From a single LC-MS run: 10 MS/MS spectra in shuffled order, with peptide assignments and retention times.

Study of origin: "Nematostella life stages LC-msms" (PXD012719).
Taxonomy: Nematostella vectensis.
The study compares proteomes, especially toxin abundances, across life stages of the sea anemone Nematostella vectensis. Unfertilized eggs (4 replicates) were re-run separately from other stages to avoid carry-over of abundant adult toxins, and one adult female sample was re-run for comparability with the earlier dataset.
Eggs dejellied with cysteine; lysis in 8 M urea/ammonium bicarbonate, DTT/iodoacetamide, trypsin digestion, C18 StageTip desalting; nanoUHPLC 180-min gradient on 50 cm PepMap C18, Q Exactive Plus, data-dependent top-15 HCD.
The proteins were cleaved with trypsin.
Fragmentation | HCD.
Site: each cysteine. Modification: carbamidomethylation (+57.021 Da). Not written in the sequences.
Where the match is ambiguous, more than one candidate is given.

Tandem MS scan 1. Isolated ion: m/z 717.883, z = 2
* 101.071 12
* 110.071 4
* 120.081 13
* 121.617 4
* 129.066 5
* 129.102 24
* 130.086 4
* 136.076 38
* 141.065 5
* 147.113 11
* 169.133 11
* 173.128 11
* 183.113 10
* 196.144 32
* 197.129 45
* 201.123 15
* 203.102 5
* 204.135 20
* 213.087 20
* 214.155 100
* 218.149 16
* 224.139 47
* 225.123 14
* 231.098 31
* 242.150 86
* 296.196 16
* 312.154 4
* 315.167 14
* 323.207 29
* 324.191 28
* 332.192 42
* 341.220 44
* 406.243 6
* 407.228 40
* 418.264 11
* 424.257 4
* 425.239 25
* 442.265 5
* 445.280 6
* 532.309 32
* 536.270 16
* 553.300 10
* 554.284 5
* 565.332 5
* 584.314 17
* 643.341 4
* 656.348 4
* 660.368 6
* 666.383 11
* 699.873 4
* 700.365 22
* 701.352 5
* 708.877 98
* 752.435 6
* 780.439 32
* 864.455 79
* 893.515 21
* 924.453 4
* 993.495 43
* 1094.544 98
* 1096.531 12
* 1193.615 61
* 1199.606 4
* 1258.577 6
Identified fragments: 147.113 y(1), 218.149 y(2), 332.192 y(3), 445.280 y(4), 532.309 y(5), 660.368 y(6), 864.455 y(8), 993.495 y(9), 1094.544 y(10), 1193.615 y(11), 242.150 b(2), 341.220 b(3), 442.265 b(4), 129.102 y(1)-H2O, 130.086 y(1)-NH3, 201.123 y(2)-NH3, 315.167 y(3)-NH3, 643.341 y(6)-NH3, 224.139 b(2)-H2O, 225.123 b(2)-NH3, 323.207 b(3)-H2O, 324.191 b(3)-NH3, 424.257 b(4)-H2O, 425.239 b(4)-NH3, 553.300 b(5)-H2O, 554.284 b(5)-NH3, 700.365 b(6)-H2O, 701.352 b(6)-NH3, 1199.606 b(11)-H2O, 101.071 a(1), 214.155 a(2), 708.877 parent-H2O++, 203.102 internal TE-CO, 213.087 internal TE-H2O, 231.098 internal TE, 120.081 imm F
Candidate sequences:
  QLVTEFGQSLNAK (confidence 99%)
Retention time: 78.9 min

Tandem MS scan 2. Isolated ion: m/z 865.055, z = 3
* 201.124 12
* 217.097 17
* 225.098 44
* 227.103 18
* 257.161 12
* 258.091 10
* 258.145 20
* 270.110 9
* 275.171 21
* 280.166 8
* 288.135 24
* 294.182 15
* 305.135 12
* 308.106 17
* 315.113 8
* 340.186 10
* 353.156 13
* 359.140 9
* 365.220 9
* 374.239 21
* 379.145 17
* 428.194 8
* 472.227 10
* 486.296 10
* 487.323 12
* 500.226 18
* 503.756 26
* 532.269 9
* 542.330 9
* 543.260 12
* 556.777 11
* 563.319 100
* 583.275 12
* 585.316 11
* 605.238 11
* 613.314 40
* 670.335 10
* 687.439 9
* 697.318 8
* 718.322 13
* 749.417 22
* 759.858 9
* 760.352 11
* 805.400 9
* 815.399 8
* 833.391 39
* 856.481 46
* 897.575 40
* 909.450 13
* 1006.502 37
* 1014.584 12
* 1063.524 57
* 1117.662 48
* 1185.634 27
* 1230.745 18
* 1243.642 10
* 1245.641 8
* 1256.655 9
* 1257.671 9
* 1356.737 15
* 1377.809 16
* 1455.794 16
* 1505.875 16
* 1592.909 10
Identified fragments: 294.182 y(2), 365.220 y(3), 563.319 y(5), 749.417 y(7), 909.450 y(8), 1006.502 y(9), 503.756 y(9)++, 1063.524 y(10), 532.269 y(10)++, 759.858 y(14)++, 308.106 b(2), 379.145 b(3), 605.238 b(5), 718.322 b(6), 270.110 internal PDG, 315.113 internal GPC, 340.186 internal PEI, 583.275 internal PEIQD, 697.318 internal PEIQDN
Candidate sequences:
  FCAPEIQDNPDGWGPCSVPTAFK (confidence 99%)
Retention time: 112.4 min

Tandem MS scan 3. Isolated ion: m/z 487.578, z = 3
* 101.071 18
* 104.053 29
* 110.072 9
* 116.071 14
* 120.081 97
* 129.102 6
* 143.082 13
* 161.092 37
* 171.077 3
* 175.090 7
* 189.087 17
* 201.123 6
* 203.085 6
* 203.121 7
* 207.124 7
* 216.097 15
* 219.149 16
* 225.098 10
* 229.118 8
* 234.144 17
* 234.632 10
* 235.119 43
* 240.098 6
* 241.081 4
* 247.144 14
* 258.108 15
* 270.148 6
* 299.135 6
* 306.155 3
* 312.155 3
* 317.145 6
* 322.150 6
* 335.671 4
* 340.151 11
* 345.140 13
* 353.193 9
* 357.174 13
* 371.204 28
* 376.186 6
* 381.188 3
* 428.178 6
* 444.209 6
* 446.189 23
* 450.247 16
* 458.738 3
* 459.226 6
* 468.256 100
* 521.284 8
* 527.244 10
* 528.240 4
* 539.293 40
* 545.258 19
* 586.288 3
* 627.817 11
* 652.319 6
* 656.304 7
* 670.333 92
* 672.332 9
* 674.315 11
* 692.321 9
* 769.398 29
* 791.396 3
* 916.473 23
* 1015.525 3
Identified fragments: 234.144 y(2), 371.204 y(3), 468.256 y(4), 234.632 y(4)++, 539.293 y(5), 270.148 y(5)++, 670.333 y(6), 335.671 y(6)++, 769.398 y(7), 916.473 y(8), 458.738 y(8)++, 189.087 b(2), 317.145 b(3), 446.189 b(4), 545.258 b(5), 692.321 b(6), 791.396 b(7), 129.102 y(1)-H2O, 353.193 y(3)-H2O, 450.247 y(4)-H2O, 521.284 y(5)-H2O, 652.319 y(6)-H2O, 627.817 y(11)-H2O++, 171.077 b(2)-H2O, 299.135 b(3)-H2O, 428.178 b(4)-H2O, 527.244 b(5)-H2O, 674.315 b(6)-H2O, 161.092 a(2), 175.090 internal MA-CO, 201.123 internal EV-CO, 203.085 internal MA, 207.124 internal PH-CO, 216.097 internal SQ, 219.149 internal VF-CO, 225.098 internal HS, 229.118 internal EV, 235.119 internal PH, 240.098 internal QE-H2O, 247.144 internal VF, 258.108 internal QE, 306.155 internal APH, 322.150 internal PHS, 345.140 internal SQE, 357.174 internal QEV, 376.186 internal EVF, 444.209 internal SQEV, 101.071 imm Q, 104.053 imm M, 110.072 imm H, 120.081 imm F
Candidate sequences:
  TSQEVFVMAPHSK (confidence 99%)
Retention time: 54.9 min

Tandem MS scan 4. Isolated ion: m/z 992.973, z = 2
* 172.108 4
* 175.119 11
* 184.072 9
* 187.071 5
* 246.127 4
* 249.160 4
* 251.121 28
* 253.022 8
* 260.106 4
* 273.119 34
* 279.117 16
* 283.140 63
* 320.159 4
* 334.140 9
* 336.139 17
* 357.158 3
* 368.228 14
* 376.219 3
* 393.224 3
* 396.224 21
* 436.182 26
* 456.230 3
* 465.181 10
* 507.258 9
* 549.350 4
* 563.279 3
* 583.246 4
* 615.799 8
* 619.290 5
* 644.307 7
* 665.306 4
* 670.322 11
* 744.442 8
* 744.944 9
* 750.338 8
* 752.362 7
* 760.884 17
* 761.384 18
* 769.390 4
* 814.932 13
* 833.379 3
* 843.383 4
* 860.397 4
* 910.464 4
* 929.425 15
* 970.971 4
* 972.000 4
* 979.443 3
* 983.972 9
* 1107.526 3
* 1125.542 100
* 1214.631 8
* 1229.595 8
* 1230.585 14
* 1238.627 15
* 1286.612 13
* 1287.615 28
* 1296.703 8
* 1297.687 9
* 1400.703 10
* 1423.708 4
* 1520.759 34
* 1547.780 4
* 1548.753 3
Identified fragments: 376.219 y(3), 507.258 y(4), 670.322 y(5), 769.390 y(6), 929.425 y(7), 1125.542 y(9), 563.279 y(9)++, 1238.627 y(10), 1423.708 y(12), 1520.759 y(13), 760.884 y(13)++, 279.117 b(2), 336.139 b(3), 465.181 b(4), 860.397 b(8), 752.362 y(6)-NH3, 1107.526 y(9)-H2O, 251.121 a(2), 983.972 parent-H2O++, 187.071 internal GE, 260.106 internal VC, 283.140 internal PGQ, 334.140 internal FGE, 357.158 internal PVC, 396.224 internal PGQI, 456.230 internal PVCV, 619.290 internal PVCVY, 761.384 y(13)++ 13C
Candidate sequences:
  MFGEPGQIPVCVYMTQK (confidence 99%)
Retention time: 106.7 min

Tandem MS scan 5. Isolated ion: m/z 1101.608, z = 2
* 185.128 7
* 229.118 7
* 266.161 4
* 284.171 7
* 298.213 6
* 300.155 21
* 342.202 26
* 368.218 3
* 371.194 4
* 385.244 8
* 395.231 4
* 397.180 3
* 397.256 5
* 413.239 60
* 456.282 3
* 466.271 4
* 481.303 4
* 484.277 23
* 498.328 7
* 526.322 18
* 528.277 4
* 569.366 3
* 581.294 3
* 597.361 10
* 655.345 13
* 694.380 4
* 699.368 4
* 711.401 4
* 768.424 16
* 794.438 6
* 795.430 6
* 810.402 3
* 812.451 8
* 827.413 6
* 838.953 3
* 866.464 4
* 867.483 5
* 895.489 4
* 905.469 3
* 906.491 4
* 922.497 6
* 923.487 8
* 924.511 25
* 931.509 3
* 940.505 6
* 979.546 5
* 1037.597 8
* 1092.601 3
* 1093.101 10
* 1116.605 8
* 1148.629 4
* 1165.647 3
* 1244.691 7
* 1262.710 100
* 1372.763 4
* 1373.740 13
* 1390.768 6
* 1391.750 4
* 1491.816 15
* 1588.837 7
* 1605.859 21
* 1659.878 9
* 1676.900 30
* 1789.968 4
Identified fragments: 284.171 y(2), 397.256 y(3), 655.345 y(5), 768.424 y(6), 867.483 y(7), 924.511 y(8), 1037.597 y(9), 1165.647 y(10), 1262.710 y(11), 1390.768 y(12), 1491.816 y(13), 1605.859 y(14), 838.953 y(15)++, 1789.968 y(16), 895.489 y(16)++, 229.118 b(2), 342.202 b(3), 413.239 b(4), 526.322 b(5), 597.361 b(6), 711.401 b(7), 812.451 b(8), 940.505 b(9), 266.161 y(2)-H2O, 1148.629 y(10)-NH3, 1244.691 y(11)-H2O, 1372.763 y(12)-H2O, 1373.740 y(12)-NH3, 1588.837 y(14)-NH3, 395.231 b(4)-H2O, 694.380 b(7)-NH3, 794.438 b(8)-H2O, 795.430 b(8)-NH3, 922.497 b(9)-H2O, 923.487 b(9)-NH3, 1659.878 b(16)-NH3, 385.244 a(4), 498.328 a(5), 569.366 a(6), 1092.601 parent-H2O++, 1093.101 parent-NH3++, 185.128 internal LA, 298.213 internal LAI, 300.155 internal DLA
Candidate sequences:
  LDLAIANTQPQIGVLEELHK (confidence 99%)
Retention time: 110.3 min

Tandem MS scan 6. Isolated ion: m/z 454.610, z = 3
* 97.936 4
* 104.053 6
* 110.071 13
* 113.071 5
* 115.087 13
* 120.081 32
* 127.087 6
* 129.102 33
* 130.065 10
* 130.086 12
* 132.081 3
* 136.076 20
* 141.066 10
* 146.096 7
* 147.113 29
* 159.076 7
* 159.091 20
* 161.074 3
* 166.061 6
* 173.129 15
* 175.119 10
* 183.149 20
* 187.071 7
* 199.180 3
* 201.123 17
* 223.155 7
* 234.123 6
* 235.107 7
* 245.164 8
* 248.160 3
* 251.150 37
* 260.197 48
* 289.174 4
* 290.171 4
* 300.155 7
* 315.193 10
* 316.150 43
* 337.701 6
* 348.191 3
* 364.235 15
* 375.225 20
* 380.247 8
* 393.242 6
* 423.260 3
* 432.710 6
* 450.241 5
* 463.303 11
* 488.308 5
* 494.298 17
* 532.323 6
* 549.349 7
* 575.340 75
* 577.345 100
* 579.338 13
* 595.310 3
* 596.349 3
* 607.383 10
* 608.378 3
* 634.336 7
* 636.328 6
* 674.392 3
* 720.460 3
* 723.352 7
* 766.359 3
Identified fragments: 147.113 y(1), 260.197 y(2), 375.225 y(3), 488.308 y(4), 575.340 y(5), 393.242 y(7)++, 251.150 b(2), 364.235 b(3), 463.303 b(4), 577.345 b(5), 289.174 b(5)++, 674.392 b(6), 337.701 b(6)++, 494.298 b(9)++, 129.102 y(1)-H2O, 130.086 y(1)-NH3, 223.155 a(2), 549.349 a(5), 173.129 internal IS-CO, 201.123 internal IS, 316.150 internal SID, 110.071 imm H
Candidate sequences:
  LHIVNPISIDLK (confidence 99%)
Retention time: 90.3 min

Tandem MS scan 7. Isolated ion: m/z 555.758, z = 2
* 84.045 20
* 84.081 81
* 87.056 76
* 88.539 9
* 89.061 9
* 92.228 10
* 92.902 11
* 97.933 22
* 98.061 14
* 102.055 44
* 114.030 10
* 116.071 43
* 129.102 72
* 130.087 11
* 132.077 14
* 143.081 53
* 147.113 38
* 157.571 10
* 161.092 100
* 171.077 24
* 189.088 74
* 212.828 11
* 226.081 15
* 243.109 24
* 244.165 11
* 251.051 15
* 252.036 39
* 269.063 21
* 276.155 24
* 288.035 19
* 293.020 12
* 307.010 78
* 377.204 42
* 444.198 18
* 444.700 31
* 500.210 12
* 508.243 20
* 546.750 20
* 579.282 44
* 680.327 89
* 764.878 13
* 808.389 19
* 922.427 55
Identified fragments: 147.113 y(1), 276.155 y(2), 377.204 y(3), 508.243 y(4), 579.282 y(5), 680.327 y(6), 808.389 y(7), 922.427 y(8), 189.088 b(2), 129.102 y(1)-H2O, 130.087 y(1)-NH3, 171.077 b(2)-H2O, 161.092 a(2), 546.750 parent-H2O++, 243.109 internal NQ, 84.045 imm E-H2O, 84.081 imm K-NH3, 87.056 imm N, 102.055 imm E
Candidate sequences:
  STNQTAMTEK (confidence 99%)
Retention time: 35.4 min

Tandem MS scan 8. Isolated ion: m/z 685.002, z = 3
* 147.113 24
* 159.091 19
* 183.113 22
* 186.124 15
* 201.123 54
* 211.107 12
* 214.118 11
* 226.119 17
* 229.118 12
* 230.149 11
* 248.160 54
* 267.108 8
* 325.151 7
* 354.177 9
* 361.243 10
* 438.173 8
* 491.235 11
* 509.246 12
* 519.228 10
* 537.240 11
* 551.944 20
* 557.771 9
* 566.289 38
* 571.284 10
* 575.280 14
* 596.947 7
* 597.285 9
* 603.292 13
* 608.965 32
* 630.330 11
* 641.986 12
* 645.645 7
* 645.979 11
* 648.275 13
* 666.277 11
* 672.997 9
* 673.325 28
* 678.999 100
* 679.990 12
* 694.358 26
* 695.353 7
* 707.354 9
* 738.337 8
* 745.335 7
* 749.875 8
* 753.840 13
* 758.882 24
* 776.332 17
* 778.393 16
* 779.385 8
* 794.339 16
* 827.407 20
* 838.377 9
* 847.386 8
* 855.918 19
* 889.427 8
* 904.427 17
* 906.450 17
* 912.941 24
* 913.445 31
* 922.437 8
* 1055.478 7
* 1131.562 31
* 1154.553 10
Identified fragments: 147.113 y(1), 248.160 y(2), 361.243 y(3), 707.354 y(5), 354.177 y(5)++, 778.393 y(6), 906.450 y(7), 1131.562 y(9), 566.289 y(9)++, 630.330 y(10)++, 694.358 y(12)++, 758.882 y(13)++, 827.407 y(14)++, 855.918 y(15)++, 912.941 y(16)++, 608.965 y(16)+++, 641.986 y(17)+++, 229.118 b(2), 537.240 b(5), 666.277 b(6), 794.339 b(8), 922.437 b(9), 753.840 b(14)++, 230.149 y(2)-H2O, 889.427 y(7)-NH3, 509.246 y(8)-NH3++, 557.771 y(9)-NH3++, 749.875 y(13)-H2O++, 211.107 b(2)-H2O, 325.151 b(3)-H2O, 519.228 b(5)-H2O, 648.275 b(6)-H2O, 776.332 b(8)-H2O, 904.427 b(9)-H2O, 745.335 b(14)-NH3++, 201.123 a(2), 678.999 parent-H2O+++, 186.124 internal VN-CO, 214.118 internal VN, 226.119 internal PQ, 267.108 internal HE, 438.173 internal NGHE, 159.091 imm W, 913.445 y(16)++ 13C
Candidate sequences:
  EVNGHEGAKPQQACWLTK (confidence 99%)
Retention time: 50.6 min

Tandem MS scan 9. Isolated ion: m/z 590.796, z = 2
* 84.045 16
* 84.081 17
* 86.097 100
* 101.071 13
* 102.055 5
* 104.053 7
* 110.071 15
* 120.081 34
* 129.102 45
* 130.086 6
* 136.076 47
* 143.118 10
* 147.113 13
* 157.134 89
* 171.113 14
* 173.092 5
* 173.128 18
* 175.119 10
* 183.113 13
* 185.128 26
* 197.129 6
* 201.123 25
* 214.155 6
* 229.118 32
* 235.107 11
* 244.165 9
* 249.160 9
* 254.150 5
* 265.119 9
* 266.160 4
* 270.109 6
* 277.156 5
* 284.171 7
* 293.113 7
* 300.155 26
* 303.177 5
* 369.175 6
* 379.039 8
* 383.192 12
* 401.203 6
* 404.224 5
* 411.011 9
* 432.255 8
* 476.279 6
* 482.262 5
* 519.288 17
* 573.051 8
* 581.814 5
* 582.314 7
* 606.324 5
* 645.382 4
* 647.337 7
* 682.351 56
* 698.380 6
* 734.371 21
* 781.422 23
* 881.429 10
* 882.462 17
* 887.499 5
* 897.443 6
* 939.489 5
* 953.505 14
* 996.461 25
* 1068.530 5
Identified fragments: 147.113 y(1), 647.337 y(6), 734.371 y(7), 881.429 y(8), 996.461 y(9), 185.128 b(2), 300.155 b(3), 129.102 y(1)-H2O, 130.086 y(1)-NH3, 157.134 a(2), 84.045 imm E-H2O, 84.081 imm K-NH3, 86.097 imm L/I, 102.055 imm E, 120.081 imm F
Candidate sequences:
  AIDFSGNSLEK (confidence 99%)
Retention time: 69.4 min

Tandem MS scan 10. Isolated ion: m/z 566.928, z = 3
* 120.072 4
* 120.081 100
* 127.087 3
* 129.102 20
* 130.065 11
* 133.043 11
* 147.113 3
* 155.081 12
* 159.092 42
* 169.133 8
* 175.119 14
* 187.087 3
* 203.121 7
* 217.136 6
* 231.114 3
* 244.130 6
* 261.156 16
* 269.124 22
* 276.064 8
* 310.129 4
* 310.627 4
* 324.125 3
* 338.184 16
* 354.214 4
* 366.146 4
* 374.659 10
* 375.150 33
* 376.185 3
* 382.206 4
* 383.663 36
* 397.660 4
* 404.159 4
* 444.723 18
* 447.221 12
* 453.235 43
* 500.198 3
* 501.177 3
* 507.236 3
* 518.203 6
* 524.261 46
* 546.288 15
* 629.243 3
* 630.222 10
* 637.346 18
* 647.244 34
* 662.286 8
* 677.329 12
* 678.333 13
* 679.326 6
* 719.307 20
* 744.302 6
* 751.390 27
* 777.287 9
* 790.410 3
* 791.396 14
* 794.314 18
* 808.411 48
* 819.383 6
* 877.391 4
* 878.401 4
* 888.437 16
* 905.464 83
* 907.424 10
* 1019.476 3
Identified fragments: 175.119 y(1), 338.184 y(2), 524.261 y(3), 637.346 y(4), 751.390 y(5), 808.411 y(6), 905.464 y(7), 453.235 y(7)++, 276.064 b(2), 404.159 b(3), 518.203 b(4), 647.244 b(5), 324.125 b(5)++, 794.314 b(6), 397.660 b(6)++, 507.236 y(3)-NH3, 888.437 y(7)-NH3, 444.723 y(7)-NH3++, 500.198 b(4)-H2O, 501.177 b(4)-NH3, 630.222 b(5)-NH3, 777.287 b(6)-NH3, 133.043 a(1), 127.087 internal PG-CO, 155.081 internal PG, 244.130 internal DK, 269.124 internal PGN, 382.206 internal PGNL, 120.081 imm F, 159.092 imm W
Candidate sequences:
  CDKNEFPGNLWYR (confidence 99%)
Retention time: 84.3 min